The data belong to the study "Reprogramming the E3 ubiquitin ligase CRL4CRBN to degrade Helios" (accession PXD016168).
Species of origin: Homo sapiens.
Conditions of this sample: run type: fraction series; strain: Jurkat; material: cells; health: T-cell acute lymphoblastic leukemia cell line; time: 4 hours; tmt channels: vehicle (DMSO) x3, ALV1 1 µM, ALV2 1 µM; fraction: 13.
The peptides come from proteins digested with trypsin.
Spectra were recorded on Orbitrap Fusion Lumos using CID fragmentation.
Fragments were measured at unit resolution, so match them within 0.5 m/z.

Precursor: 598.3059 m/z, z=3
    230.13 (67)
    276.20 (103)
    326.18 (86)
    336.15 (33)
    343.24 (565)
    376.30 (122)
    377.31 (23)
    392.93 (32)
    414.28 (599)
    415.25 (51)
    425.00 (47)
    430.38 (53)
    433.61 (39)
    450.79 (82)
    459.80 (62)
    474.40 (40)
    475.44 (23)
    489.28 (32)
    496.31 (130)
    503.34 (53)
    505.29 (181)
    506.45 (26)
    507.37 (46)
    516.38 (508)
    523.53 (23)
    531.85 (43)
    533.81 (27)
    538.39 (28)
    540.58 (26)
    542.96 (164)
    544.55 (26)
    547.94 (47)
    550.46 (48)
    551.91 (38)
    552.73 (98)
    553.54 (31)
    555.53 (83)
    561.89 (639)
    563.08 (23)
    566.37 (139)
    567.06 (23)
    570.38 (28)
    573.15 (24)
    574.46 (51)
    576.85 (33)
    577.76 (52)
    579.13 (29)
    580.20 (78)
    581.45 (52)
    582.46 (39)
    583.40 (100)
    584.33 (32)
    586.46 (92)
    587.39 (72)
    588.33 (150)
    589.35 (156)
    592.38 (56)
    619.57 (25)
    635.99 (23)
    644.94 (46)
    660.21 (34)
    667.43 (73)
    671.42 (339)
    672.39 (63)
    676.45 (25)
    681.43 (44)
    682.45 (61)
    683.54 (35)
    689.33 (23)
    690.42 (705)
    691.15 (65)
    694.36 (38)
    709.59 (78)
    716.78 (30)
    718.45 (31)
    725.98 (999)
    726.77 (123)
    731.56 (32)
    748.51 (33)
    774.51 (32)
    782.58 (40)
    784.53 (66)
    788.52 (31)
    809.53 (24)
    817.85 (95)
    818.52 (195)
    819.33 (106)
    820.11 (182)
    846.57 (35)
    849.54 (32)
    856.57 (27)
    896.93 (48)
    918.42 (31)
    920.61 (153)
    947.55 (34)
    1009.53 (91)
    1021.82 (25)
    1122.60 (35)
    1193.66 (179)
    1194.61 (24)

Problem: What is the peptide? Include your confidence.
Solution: [+229.1629]-LSGTC[+57.0215]TC[+57.0215]LAWAPAR, probability 99%

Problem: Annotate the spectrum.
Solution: y3-NH3 at 326.18, y3 or b1 at 343.24, y4 at 414.28, y4 13C at 415.25, b2 at 430.38, b7-H2O(2+) at 496.31, b7(2+) at 505.29, b8-H2O(2+) at 552.73, b8(2+) at 561.89, b4-H2O at 570.38, y5-NH3 at 583.40, y5-NH3 13C at 584.33, b4 or b9-H2O(2+) at 588.33, y6 at 671.42, y6 13C at 672.39, b10(2+) at 690.42, y13(2+) or b11(2+) at 725.98, b5 at 748.51, y7 at 784.53, b6 at 849.54, b7 at 1009.53, b8 at 1122.60, b9 at 1193.66, b9 13C at 1194.61

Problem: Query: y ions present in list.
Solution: y4, y6 and y7.